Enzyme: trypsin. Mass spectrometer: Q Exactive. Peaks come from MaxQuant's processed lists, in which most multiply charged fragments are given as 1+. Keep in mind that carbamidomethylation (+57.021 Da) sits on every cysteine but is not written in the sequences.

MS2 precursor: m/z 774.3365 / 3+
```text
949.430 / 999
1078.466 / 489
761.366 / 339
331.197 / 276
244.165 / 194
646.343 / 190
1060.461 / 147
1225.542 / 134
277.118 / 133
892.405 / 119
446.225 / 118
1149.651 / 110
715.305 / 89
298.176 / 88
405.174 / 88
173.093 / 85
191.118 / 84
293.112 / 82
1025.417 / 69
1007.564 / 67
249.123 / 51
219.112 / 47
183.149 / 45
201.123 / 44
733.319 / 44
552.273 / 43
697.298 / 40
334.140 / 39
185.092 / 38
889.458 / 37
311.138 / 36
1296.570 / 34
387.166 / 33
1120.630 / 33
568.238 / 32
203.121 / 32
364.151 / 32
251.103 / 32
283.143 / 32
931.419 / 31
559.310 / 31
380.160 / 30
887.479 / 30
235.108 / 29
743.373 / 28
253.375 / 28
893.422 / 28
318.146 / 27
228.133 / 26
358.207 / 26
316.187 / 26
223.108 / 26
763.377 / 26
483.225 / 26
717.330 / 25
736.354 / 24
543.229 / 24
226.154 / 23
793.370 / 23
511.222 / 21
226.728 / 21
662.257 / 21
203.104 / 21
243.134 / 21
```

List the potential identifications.
1. TAYSYFYEAFEGMDSIDSPK (0.99)

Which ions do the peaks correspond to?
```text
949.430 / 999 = y9
1078.466 / 489 = y10
761.366 / 339 = y7
331.197 / 276 = y3
244.165 / 194 = y2
646.343 / 190 = y6
1060.461 / 147 = y10-H2O
1225.542 / 134 = y11
277.118 / 133 = int(FE)
892.405 / 119 = y8
446.225 / 118 = y4
1149.651 / 110 = unassigned
715.305 / 89 = b6-H2O
298.176 / 88 = unassigned
405.174 / 88 = b4-H2O
173.093 / 85 = b2
191.118 / 84 = int(AF-CO)
293.112 / 82 = int(YE)
1025.417 / 69 = b8
1007.564 / 67 = unassigned
249.123 / 51 = int(FE-CO)
219.112 / 47 = int(AF)
183.149 / 45 = unassigned
201.123 / 44 = int(SI)
733.319 / 44 = b6
552.273 / 43 = unassigned
697.298 / 40 = unassigned
334.140 / 39 = int(FEG)
185.092 / 38 = int(SP)
889.458 / 37 = unassigned
311.138 / 36 = int(YF)
1296.570 / 34 = y12
387.166 / 33 = unassigned
1120.630 / 33 = unassigned
568.238 / 32 = b5-H2O
203.121 / 32 = unassigned
364.151 / 32 = int(YEA)
251.103 / 32 = int(YS)
283.143 / 32 = int(YF-CO)
931.419 / 31 = y9-H2O
559.310 / 31 = y5
380.160 / 30 = unassigned
887.479 / 30 = unassigned
235.108 / 29 = int(AY)
743.373 / 28 = unassigned
253.375 / 28 = unassigned
893.422 / 28 = unassigned
318.146 / 27 = b3-H2O
228.133 / 26 = unassigned
358.207 / 26 = unassigned
316.187 / 26 = unassigned
223.108 / 26 = int(YS-CO)
763.377 / 26 = unassigned
483.225 / 26 = unassigned
717.330 / 25 = unassigned
736.354 / 24 = unassigned
543.229 / 24 = unassigned
226.154 / 23 = y2-H2O
793.370 / 23 = unassigned
511.222 / 21 = int(FYEA)
226.728 / 21 = unassigned
662.257 / 21 = unassigned
203.104 / 21 = unassigned
243.134 / 21 = unassigned
```

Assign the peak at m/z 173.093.
Peak m/z 173.093 -> b2: the first 2 residues (TA), charge 1+.

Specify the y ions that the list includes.
y2, y3, y4, y5, y6, y7, y8, y9, y10, y11 and y12.

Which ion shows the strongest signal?
m/z: 949.430 | Ion: y9 | Description: the last 9 residues (GMDSIDSPK), charge 1+